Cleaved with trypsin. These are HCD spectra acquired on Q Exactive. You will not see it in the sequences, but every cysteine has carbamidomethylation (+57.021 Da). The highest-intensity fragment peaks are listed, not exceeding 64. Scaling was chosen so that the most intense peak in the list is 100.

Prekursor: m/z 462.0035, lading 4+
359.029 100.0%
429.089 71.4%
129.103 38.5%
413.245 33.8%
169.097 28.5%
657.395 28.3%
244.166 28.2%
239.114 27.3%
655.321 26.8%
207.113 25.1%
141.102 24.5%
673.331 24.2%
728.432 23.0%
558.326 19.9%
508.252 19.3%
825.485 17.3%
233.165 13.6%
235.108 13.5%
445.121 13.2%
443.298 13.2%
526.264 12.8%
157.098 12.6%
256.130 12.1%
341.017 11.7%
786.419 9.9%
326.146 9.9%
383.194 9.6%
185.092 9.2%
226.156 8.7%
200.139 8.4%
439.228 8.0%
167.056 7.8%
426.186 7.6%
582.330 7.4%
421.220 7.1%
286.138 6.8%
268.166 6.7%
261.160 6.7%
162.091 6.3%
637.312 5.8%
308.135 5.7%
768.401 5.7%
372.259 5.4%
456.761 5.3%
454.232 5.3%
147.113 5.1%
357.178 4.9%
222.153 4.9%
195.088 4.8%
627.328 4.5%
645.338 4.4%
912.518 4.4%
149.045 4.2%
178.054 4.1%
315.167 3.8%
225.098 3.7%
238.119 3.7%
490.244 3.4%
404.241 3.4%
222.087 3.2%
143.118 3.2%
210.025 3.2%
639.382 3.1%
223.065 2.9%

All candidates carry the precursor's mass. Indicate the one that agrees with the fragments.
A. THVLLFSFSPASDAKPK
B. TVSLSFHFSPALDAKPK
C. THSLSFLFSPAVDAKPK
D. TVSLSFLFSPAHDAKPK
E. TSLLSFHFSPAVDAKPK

C
Looking at matched b and y ions, we get 7 for A, 6 for B, 18 for C, 6 for D and 13 for E.

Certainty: 0.99
Fragment assignments: y1 = 147.11, y2 = 244.17, y3 = 372.26, y4 = 443.30, y4^2 = 222.15, y5 = 558.33, y6 = 657.40, y7 = 728.43, y8 = 825.49, y8^2 = 413.25, y9 = 912.52, y9^2 = 456.76, b2 = 239.11, b3 = 326.15, b4 = 439.23, b5 = 526.26, b6 = 673.33, b7 = 786.42, y1-H2O = 129.10, y2-H2O = 226.16, y6-H2O = 639.38, y8-H2O^2 = 404.24, b3-H2O = 308.14, b4-H2O = 421.22, b5-H2O = 508.25, b6-H2O = 655.32, b7-H2O = 768.40, a6 = 645.34, int. PA-CO = 141.10, int. SP-CO = 157.10, int. PA = 169.10, int. SP = 185.09, int. AK = 200.14, int. SF-CO = 207.11, int. HS = 225.10, int. FL-CO = 233.17, int. SF = 235.11, int. SPA-H2O = 238.12, int. SPA = 256.13, int. FL = 261.16, int. PAV = 268.17, int. AVD = 286.14, int. DAK = 315.17, int. AVDA = 357.18, int. PAVD = 383.19, int. PAVDA = 454.23, int. PAVDAK = 582.33